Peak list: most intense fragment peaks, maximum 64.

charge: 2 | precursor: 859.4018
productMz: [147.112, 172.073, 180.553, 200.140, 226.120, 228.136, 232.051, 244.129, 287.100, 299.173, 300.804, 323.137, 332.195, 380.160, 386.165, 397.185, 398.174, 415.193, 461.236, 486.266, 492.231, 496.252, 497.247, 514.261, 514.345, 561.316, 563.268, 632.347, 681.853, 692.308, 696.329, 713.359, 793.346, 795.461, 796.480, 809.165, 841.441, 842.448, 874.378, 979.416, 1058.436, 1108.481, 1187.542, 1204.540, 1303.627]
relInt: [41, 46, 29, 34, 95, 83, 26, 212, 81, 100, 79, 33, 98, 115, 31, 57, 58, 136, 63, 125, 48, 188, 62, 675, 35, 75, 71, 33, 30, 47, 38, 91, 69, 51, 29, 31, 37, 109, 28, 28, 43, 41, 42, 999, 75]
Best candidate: GNDKVPGAWTEAC[Carbamidomethyl]GQK
Match probability: 0.99
Chemical formula: C72H112N22O25S | Calculated monoisotopic mass: 1716.7890 Da | Matched intensity: 72% | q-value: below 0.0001 | Precursor neutral mass: 1716.789 Da | Residues whose order the peaks leave open: G1-N2, P6-A8, G14-Q15
Peaks accounted for:
mz,ion
147.112,y1
172.073,b2
226.120,int PGA
244.129,int DK
287.100,b3
332.195,y3
397.185,b4-18
398.174,b4-17
415.193,b4
486.266,a5
492.231,y4
496.252,b5-18
497.247,b5-17
514.261,b5
563.268,y5
692.308,y6
793.346,y7
979.416,y8
1187.542,y11-17
1204.540,y11
1303.627,y12

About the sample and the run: Biological source: Rattus norvegicus. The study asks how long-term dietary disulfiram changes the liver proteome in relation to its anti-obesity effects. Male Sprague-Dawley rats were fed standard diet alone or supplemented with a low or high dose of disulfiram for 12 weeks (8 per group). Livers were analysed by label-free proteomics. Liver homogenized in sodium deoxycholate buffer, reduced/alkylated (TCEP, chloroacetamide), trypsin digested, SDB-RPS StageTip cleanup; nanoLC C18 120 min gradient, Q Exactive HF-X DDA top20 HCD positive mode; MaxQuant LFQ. Conditions of this sample: strain: Sprague-Dawley; material: liver; treatment: none (standard diet alone); dose: 0 mg/kg body weight; medium: standard diet; time: 12 weeks. The digest was prepared with trypsin. Dissociation method: HCD.